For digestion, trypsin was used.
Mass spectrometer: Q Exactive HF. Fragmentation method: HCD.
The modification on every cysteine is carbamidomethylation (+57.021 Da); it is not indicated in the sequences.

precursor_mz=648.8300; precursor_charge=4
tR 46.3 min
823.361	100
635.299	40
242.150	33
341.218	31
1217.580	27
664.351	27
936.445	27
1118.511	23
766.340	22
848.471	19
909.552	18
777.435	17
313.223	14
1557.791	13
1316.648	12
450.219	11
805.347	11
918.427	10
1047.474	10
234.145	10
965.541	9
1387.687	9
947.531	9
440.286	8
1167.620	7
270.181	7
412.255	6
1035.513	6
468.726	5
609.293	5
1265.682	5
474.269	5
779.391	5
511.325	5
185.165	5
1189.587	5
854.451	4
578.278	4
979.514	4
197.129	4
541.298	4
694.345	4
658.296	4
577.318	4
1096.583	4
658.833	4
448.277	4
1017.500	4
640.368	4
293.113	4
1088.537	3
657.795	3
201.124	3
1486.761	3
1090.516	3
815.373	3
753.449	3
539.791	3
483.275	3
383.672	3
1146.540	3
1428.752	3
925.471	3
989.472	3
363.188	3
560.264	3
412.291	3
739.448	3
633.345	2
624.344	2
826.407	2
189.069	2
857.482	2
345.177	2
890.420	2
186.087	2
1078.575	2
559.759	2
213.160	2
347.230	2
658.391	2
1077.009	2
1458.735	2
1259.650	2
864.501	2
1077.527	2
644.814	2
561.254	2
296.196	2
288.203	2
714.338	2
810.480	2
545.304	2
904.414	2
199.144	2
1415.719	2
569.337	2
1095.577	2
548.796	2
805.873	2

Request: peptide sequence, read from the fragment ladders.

Precursor: m/z 648.8300; charge: 4+; neutral mass: 2591.291 Da.

y series from the C-terminal end, starting value H2O + H+ (19.018):
y2 234.145: +215.127 = a gap that may be K + S (this step gives no order)
y3 363.188: +129.043 = E
y4 450.219: +87.031 = S
y5 578.278: +128.059 = Q
y6 635.299: +57.021 = G
y7 766.340: +131.041 = M
y8 823.361: +57.021 = G
y9 936.445: +113.084 = L/I
y10 1035.513: +99.068 = V
What remains between the final y ion and the whole peptide (MH+)? 1556.79 = an unread stretch

b ions read from the N-terminal end; the starting point is a proton (1.007):
b ion 242.150: +241.143 = a gap that may be L/I + Q (this step gives no order)
b ion 341.218: +99.068 = V
b ion 440.286: +99.068 = V
b ion 511.325: +71.039 = A
b ion 640.368: +129.043 = E
b ion 753.449: +113.081 = L/I
b ion 909.552: +156.103 = R
b ion 1265.682: +356.130 = an unread stretch
b ion 1428.752: +163.070 = Y
b ion 1557.791: +129.039 = E

What the steps support is [gap 241.143]VVAELR[gap 356.130]YEVLGMGQSE[gap 215.127]; they leave the rest open. Read L as L or I.

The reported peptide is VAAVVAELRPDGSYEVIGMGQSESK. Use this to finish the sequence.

The gap of 241.143 is VAA, calculated 241.143.
The gap of 356.130 is PDGS, calculated 356.133.
The gap of 215.127 is SK, calculated 215.127.
Calculated mass 2591.290 Da; observed 2591.291 Da.

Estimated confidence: 99%
Matched peaks: 823.361 [y8+] | 635.299 [y6+] | 242.150 [b3+] | 341.218 [b4+] | 936.445 [y9+] | 766.340 [y7+] | 909.552 [b9+] | 313.223 [a4+] | 1557.791 [b15+] | 450.219 [y4+] | 805.347 [y8-H2O+] | 918.427 [y9-H2O+] | 234.145 [y2+] | 440.286 [b5+] | 1035.513 [y10+] | 468.726 [y9++] | 1265.682 [b13+] | 779.391 [b15++] | 511.325 [b6+] | 185.165 [internal VI-CO] | 578.278 [y5+] | 979.514 [b19++] | 1017.500 [y10-H2O+] | 640.368 [b7+] | 293.113 [internal YE] | 753.449 [b8+] | 383.672 [y7++] | 1146.540 [y11-H2O+] | 1428.752 [b14+] | 363.188 [y3+] | 560.264 [y5-H2O+] | 412.291 [a5+] | 633.345 [b13++] | 624.344 [b13-H2O++] | 189.069 [internal GM] | 345.177 [y3-H2O+] | 186.087 [internal GQ] | 213.160 [internal VI] | 1077.009 [y20++] | 561.254 [y5-NH3+] | 199.144 [internal VV]
Probably co-isolated: VGILHSLSGTMAISETSLK/3 at m/z 648.69, with 270.181 [b3+] | 347.230 [y3+] | 448.277 [y4+] | 577.318 [y5+] | 664.351 [y6+] | 777.435 [y7+] | 848.471 [y8+] | 965.541 [b10+] | 1096.583 [b11+] | 1167.620 [b12+]